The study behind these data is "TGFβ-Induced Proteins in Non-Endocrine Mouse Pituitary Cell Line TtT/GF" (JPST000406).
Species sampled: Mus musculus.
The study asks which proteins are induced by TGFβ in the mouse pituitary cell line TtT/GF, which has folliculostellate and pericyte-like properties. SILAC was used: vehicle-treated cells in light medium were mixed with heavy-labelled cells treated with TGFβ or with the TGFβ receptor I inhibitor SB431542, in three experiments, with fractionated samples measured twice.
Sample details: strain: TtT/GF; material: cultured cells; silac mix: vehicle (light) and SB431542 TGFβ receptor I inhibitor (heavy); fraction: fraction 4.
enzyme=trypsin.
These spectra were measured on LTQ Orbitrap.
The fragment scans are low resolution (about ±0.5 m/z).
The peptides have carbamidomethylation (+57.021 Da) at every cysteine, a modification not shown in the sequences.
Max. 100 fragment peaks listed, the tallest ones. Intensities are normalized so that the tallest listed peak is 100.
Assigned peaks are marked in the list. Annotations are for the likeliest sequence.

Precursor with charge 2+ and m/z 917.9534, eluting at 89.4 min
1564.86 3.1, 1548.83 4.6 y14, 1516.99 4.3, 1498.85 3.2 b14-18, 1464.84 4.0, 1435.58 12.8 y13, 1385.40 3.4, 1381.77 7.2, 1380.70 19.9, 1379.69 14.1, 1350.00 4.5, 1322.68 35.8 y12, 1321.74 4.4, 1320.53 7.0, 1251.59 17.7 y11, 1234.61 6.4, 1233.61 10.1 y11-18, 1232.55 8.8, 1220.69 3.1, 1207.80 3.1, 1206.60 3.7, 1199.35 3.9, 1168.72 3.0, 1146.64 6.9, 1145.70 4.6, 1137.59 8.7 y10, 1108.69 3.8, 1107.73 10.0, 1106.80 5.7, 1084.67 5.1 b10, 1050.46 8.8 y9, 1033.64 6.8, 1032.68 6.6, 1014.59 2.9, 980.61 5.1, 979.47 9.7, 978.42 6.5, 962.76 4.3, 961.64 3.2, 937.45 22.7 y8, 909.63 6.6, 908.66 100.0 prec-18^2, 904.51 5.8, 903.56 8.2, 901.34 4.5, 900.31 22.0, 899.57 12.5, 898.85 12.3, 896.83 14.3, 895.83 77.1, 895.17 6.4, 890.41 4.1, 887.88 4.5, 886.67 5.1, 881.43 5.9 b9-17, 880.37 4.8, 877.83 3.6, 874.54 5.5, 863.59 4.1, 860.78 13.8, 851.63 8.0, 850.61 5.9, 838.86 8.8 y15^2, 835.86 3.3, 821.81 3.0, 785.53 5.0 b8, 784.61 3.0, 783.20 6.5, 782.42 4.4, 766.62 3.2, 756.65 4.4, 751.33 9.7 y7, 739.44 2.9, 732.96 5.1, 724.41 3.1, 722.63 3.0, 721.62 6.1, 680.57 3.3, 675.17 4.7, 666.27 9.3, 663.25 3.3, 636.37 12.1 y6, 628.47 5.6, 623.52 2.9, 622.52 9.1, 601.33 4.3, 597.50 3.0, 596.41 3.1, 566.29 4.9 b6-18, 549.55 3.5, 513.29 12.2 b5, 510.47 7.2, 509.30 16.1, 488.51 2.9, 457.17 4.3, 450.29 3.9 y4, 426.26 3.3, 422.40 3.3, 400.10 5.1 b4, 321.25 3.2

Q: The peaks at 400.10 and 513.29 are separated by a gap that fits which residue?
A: They sit 113.19 apart, and that matches leucine or isoleucine (L/I) (residue mass 113.08).

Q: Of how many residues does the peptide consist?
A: Its length is 17 residues.

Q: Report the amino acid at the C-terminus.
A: It is lysine (K).

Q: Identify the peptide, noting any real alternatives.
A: {"TGQLIANSIWDSVMGDK": "99%"}

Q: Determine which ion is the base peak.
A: m/z 908.66 corresponds to prec-18^2, i.e. the whole peptide after loss of water.

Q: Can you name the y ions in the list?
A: y4, y6, y7, y8, y9, y10, y11, y12, y13, y14 and y15.

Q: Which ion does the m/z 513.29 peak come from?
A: Ion b5 is the peak at m/z 513.29: the first 5 residues (TGQLI), charge 1+.

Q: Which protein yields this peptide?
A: Protein prune homolog 2 (Prune2, Q52KR3), residues 1207 to 1223.